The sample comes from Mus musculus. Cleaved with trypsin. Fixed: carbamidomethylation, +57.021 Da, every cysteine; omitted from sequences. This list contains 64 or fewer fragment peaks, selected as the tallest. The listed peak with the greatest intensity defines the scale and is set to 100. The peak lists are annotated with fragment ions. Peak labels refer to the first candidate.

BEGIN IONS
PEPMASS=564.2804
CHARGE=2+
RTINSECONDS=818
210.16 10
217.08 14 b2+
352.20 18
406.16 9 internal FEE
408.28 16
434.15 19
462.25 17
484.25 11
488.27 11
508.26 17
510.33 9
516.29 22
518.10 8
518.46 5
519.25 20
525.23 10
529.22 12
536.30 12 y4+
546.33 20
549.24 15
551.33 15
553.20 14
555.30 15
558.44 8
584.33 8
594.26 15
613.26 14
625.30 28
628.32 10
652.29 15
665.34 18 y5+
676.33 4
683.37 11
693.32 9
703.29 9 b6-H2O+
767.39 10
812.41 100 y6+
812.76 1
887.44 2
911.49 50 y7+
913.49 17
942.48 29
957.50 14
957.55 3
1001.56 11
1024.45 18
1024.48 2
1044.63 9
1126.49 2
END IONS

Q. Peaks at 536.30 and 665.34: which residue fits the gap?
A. The residue matching the gap of 129.04 is glutamate (E), residue mass 129.04.

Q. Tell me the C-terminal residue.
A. It is lysine (K).

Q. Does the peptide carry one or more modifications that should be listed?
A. The answer is no.

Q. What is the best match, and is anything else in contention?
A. SEVFEEFLK - good, 95%

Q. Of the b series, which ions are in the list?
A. b2.

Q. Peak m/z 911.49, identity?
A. Peak at m/z 911.49, assigned y7+: the last 7 residues (VFEEFLK), charge 1+.